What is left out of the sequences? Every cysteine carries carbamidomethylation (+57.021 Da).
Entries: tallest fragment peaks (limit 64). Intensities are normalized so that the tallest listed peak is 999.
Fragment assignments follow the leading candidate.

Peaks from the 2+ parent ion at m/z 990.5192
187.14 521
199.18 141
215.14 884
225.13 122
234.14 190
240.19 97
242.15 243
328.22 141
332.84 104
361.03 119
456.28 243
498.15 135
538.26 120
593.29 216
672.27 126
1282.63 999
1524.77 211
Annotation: 234.14: y2 +SK, 593.29: y10^2+, 1282.63: y11 +P, 1524.77: y13 +LE, 215.14: b2 +TL, 328.22: b3 +L, 456.28: b4 +Q, 187.14: a2, 242.15: int. LQ
Best candidate: TLLQLEPHLEDSELQSK (high, 90%)
Modified residues: none
Elemental formula: C86H142N22O31
Precursor mass error: +1.4 ppm
Explained intensity: 79%
Source protein: Phosphatase PP2A regulatory subunit A/Splicing factor 3B subunit 1-like HEAT repeat domain-containing protein (TRIADDRAFT_35913, B3RW79)
Position in protein: 543-559

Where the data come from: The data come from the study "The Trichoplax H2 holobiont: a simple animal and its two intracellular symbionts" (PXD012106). The material is from Trichoplax sp. H2. Recorded for this sample: material: whole animals. The enzyme used for digestion was trypsin. Acquisition: HCD on Q Exactive.